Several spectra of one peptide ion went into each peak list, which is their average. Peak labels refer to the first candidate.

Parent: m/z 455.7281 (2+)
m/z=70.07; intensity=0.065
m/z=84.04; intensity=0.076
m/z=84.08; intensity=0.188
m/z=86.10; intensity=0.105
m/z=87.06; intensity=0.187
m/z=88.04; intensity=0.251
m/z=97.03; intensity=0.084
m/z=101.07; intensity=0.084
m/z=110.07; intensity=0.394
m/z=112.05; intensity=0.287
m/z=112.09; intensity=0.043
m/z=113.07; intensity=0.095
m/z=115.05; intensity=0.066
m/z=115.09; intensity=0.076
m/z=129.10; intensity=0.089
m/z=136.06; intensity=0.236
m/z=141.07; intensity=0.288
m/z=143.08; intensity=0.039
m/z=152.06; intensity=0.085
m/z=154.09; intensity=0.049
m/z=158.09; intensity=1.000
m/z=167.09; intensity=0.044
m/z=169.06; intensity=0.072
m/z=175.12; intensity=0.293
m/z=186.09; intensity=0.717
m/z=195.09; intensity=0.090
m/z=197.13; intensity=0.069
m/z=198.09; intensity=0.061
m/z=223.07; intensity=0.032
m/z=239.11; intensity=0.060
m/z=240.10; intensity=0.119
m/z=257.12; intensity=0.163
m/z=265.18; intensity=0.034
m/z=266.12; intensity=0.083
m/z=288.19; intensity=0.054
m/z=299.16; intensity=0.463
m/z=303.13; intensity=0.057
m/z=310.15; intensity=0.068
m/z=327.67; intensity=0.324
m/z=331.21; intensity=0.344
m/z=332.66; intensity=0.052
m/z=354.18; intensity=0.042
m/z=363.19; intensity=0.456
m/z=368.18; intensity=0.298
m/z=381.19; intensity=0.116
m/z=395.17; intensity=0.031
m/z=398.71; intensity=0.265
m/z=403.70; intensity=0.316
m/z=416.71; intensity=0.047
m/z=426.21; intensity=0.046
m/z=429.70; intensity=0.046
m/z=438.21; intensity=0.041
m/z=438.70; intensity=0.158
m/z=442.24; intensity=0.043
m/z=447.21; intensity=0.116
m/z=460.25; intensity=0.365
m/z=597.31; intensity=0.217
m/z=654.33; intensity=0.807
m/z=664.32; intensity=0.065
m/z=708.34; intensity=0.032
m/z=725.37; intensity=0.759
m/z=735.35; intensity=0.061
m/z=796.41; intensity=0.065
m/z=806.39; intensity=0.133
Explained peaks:
a2+ 158.09
y6+ 654.33
y7+ 725.37
b2+ 186.09
y5++ 299.16
y7++ 363.19
Imm-H 110.07
y4+ 460.25
y3+ 331.21
y6++ 327.67
y1+ 175.12
y8++ 398.71
y5+ 597.31
a1+ 87.06
b3+ 257.12
b3-NH3+ 240.10
precursor-NH3++ 447.21
int. GH 195.09
int. AGH 266.12
int. AA-CO 115.09
Imm-E-H2O 84.04
b2-NH3+ 169.06
y8+ 796.41
b3-H2O+ 239.11
int. GH-CO 167.09
y4-H2O+ 442.24
Imm-R-NH3 112.09
y7-H2O++ 354.18
int. AA 143.08
y7-NH3+ 708.34
int. AGHE 395.17
Sequence: NAAGHEGVR
Confidence: 99%
Order not fixed by the main ion series: G7-V8

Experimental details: Source organism: Escherichia coli. Which fragmentation method? HCD.